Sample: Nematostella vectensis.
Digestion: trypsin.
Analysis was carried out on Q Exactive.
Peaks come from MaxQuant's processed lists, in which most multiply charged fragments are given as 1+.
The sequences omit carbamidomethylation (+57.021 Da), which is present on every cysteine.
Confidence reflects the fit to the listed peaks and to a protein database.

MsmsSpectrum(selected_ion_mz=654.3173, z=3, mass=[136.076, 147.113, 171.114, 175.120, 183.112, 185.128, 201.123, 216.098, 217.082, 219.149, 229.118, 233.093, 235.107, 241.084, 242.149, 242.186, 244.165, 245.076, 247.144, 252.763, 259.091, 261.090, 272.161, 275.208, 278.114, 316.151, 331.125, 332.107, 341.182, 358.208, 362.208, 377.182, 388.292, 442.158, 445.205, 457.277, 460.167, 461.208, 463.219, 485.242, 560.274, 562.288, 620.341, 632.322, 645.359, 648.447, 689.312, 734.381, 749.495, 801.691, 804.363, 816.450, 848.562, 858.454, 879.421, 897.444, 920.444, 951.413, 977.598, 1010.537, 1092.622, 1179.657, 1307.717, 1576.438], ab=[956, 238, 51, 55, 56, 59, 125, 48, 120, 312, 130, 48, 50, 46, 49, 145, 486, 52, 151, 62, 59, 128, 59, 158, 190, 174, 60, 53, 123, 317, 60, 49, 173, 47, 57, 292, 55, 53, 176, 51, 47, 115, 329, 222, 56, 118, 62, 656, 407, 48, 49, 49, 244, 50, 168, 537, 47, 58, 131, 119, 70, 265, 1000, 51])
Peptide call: VFSEVMEELYNYVNPK
Certainty: 99%
Elemental formula: C90H133N19O28S; Intensity explained: 58%; Bond coverage: 11 of 15; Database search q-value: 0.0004; Source protein: Ribonucleoside-diphosphate reductase (NEMVEDRAFT_v1g158066, A7RFW8)
Fragment matches: immonium Y = 136.076, y1 = 147.113, int(EV-CO) = 201.123, int(SE) = 217.082, a2 = 219.149, int(EV) = 229.118, int(ME-CO) = 233.093, int(FS) = 235.107, int(EE-H2O) = 241.084, y2 = 244.165, b2 = 247.144, int(EE) = 259.091, int(ME) = 261.090, int(YN) = 278.114, int(SEV) = 316.151, y3-NH3 = 341.182, y3 = 358.208, int(NYV) = 377.182, b4-H2O = 445.205, y4 = 457.277, b4 = 463.219, b5 = 562.288, y5 = 620.341, y6 = 734.381, b7-H2O = 804.363, y7 = 897.444, b8 = 951.413, y8 = 1010.537